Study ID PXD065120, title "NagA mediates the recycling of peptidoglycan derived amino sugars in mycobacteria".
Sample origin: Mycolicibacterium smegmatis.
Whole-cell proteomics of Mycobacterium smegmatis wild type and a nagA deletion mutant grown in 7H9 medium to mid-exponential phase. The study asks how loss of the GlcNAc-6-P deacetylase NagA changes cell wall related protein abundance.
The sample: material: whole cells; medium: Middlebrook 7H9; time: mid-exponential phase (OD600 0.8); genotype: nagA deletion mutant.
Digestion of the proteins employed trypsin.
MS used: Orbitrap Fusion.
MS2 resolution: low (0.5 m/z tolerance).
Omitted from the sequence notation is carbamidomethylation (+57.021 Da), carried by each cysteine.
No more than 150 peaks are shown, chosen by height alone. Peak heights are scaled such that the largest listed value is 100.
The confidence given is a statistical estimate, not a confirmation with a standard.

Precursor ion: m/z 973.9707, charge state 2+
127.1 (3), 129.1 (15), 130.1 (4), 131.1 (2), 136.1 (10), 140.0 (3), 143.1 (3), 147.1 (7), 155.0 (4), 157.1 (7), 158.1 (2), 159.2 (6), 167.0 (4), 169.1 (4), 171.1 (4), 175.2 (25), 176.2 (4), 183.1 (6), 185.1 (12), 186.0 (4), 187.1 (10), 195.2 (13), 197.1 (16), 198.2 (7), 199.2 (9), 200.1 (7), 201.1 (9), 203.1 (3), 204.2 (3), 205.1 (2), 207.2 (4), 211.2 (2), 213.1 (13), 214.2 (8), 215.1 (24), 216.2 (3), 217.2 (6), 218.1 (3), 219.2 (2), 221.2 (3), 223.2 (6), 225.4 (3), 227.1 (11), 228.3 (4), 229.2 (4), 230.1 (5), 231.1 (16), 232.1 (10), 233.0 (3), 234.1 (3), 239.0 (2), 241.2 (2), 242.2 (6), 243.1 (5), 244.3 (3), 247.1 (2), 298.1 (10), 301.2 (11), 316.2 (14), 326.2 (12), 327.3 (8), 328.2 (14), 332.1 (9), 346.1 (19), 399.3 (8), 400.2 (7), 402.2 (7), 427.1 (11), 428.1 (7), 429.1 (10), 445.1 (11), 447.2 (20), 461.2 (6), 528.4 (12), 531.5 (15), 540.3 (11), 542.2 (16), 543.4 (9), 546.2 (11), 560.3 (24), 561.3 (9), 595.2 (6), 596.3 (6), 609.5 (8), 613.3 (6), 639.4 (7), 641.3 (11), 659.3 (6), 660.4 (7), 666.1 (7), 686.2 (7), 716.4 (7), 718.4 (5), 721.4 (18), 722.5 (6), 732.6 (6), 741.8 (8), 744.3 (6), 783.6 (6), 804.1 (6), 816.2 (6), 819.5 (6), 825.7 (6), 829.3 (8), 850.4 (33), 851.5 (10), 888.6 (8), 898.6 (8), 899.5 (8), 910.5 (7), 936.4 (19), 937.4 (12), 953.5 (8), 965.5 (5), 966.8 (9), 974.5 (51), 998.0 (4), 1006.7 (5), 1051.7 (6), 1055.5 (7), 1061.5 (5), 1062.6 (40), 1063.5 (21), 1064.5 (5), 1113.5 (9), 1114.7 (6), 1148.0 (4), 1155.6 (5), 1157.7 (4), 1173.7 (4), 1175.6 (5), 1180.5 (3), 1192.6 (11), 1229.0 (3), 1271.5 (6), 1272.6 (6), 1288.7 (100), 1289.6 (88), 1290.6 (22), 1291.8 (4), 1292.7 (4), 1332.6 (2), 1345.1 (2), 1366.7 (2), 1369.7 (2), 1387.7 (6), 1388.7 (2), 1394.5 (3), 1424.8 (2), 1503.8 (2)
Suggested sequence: LTETDVPEPDEGYVQVR (prob. 99%)
Chemical formula: C84H131N21O32 | Calculated mass: 1945.9269 Da | Backbone bonds with an ion: 8 of 16 | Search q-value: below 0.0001 | Organism: Mycolicibacterium smegmatis
Fragment assignments:
Imm-Y	136.1
y1	175.2
a2	187.1
b2-H2O	197.1
b2	215.1
a3	316.2
b3-H2O	326.2
y3	402.2
b5-H2O	542.2
b5	560.3
b5 isotope	561.3
b6-H2O	641.3
b6	659.3
y6	721.4
y6 isotope	722.5
y7	850.4
y7 isotope	851.5
y9	1062.6
y9 isotope	1063.5
y11	1288.7
y11 isotope	1289.6
y12	1387.7
y12 isotope	1388.7